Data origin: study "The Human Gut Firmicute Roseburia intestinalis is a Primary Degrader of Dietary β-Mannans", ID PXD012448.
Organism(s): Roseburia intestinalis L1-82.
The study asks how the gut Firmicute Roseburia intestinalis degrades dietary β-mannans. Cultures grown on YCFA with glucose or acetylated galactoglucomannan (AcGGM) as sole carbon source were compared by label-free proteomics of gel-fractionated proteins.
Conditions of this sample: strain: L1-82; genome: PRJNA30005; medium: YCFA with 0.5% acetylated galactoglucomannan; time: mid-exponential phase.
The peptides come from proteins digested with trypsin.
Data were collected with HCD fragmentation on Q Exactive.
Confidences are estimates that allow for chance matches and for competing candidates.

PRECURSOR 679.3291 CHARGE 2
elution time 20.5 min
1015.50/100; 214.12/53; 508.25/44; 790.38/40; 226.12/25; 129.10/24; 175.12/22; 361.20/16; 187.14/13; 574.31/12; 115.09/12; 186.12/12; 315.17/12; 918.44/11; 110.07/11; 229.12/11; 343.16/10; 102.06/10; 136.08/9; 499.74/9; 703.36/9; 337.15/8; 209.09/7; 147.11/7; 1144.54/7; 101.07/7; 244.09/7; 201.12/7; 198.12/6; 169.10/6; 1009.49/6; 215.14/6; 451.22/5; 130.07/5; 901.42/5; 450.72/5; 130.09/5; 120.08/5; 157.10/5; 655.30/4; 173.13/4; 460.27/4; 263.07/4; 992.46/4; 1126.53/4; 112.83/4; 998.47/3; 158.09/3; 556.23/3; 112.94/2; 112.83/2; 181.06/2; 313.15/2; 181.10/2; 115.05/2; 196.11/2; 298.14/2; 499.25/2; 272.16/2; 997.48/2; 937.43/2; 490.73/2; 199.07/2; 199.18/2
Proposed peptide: GGVEPQSENVWR (0.99)
Mods: none
Molecular formula: C58H88N18O20
Explained intensity: 79%
Backbone bonds with an ion: 10 of 11
Measured neutral mass: 1356.644 Da
Identified fragments:
  101.07 immonium Q
  102.06 immonium E
  115.05 b2
  129.10 int GV-CO
  157.10 int GV
  158.09 y1-NH3
  175.12 y1
  186.12 a3
  196.11 b3-H2O
  198.12 int PQ-CO
  201.12 int VE-CO
  214.12 b3
  226.12 int PQ
  229.12 int VE
  244.09 int EN
  313.15 int PQS
  315.17 a4
  343.16 b4
  361.20 y2
  450.72 y7-H2O 2+
  451.22 y7-H2O 2+ isotope
  460.27 y3
  499.25 y8-H2O 2+
  499.74 y8-NH3 2+
  508.25 y8 2+
  556.23 int PQSEN
  574.31 y4
  655.30 b7
  703.36 y5
  790.38 y6
  901.42 y7-NH3
  918.44 y7
  997.48 y8-H2O
  998.47 y8-NH3
  1015.50 y8
  1126.53 y9-H2O
  1144.54 y9